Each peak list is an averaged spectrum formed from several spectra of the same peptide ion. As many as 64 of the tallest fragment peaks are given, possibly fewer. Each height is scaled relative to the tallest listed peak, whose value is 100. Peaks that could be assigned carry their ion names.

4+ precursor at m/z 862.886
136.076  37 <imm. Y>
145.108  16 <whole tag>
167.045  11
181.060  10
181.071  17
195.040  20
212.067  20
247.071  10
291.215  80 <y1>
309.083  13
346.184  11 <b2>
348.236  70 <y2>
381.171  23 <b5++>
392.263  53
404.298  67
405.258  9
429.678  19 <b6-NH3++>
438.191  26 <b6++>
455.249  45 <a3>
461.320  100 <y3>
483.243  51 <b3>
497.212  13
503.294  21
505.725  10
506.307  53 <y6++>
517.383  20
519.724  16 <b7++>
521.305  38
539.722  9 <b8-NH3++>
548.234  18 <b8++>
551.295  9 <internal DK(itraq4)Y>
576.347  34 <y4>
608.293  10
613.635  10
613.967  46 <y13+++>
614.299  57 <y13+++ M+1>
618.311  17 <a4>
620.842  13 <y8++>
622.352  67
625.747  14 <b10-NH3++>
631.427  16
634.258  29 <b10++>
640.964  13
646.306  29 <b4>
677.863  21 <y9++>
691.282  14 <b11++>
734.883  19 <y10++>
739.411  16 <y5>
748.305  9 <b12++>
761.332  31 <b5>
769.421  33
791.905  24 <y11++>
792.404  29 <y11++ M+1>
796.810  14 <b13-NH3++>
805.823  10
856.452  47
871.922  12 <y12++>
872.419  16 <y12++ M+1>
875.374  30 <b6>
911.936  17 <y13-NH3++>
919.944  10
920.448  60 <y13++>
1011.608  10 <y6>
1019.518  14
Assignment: (itraq4)-SNHYDNYGGDNNNPC(cam)NNNNDK(itraq4)YDIGK(itraq4)
Confidence: high
Modifications: an iTRAQ 4-plex tag on the N-terminus, carbamidomethylation on C15, an iTRAQ 4-plex tag on K21 and an iTRAQ 4-plex tag on K26
Molecular formula: C134[13C]9H210N43[15N]3O52S
Theoretical neutral mass: 3447.5136 Da
Explained intensity: 67%
Bonds covered: 22 of 25
Stretches of unproven order: S1-N2, G9-D10, N19-D20

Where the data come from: The origin of the sample is Plasmodium falciparum. Fragmentation mode: HCD.